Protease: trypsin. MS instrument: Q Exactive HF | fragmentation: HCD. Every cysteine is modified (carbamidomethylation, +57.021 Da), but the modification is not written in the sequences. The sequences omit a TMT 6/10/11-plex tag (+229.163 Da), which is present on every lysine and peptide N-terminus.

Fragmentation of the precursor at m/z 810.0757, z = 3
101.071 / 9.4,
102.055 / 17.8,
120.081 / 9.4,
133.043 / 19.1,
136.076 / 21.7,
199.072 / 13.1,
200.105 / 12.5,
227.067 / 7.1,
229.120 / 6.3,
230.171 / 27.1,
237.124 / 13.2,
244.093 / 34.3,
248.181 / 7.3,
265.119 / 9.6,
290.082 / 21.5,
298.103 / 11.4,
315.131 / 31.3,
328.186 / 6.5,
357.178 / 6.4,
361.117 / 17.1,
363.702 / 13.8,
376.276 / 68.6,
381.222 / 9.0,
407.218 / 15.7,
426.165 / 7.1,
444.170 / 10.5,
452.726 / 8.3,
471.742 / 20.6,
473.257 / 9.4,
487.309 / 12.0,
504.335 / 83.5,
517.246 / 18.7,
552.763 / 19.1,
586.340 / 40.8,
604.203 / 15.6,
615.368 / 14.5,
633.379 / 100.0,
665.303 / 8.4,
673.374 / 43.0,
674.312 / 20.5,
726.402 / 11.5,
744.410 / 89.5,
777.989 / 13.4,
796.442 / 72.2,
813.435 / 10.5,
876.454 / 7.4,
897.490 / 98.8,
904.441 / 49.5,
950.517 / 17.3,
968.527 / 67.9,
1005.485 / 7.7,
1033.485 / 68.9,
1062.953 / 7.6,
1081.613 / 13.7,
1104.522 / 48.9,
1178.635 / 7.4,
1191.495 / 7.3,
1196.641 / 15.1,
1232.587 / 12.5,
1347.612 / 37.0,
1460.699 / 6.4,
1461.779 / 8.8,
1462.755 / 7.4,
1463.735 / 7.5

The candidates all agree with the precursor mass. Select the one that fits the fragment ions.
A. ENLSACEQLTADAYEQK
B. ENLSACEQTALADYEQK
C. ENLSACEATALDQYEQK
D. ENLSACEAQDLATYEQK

D, i.e. ENLSACEAQDLATYEQK. The counts of b and y ions that match are 10 for A, 10 for B, 11 for C and 18 for D.

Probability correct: 99%
Assigned peaks:
y(1)	376.276
y(2)	504.335
y(3)	633.379
y(4)	796.442
y(5)	897.490
y(6)	968.527
y(7)	1081.613
y(8)	1196.641
b(2)	473.257
b(3)	586.340
b(4)	673.374
b(5)	744.410
b(6)	904.441
b(7)	1033.485
b(8)	1104.522
b(9)	1232.587
b(10)	1347.612
b(11)	1460.699
y(2)-NH3	487.309
y(3)-H2O	615.368
y(6)-H2O	950.517
y(8)-H2O	1178.635
b(5)-H2O	726.402
a(7)	1005.485
internal-AQ	200.105
internal-DL	229.120
internal-TY-CO	237.124
internal-QD	244.093
internal-TY	265.119
internal-CE	290.082
internal-AQD	315.131
internal-QDL	357.178
internal-ACE	361.117
internal-EAQD	444.170
Imm-Q	101.071
Imm-E	102.055
Imm-C(cam)	133.043
Imm-Y	136.076
cleaved tag	230.171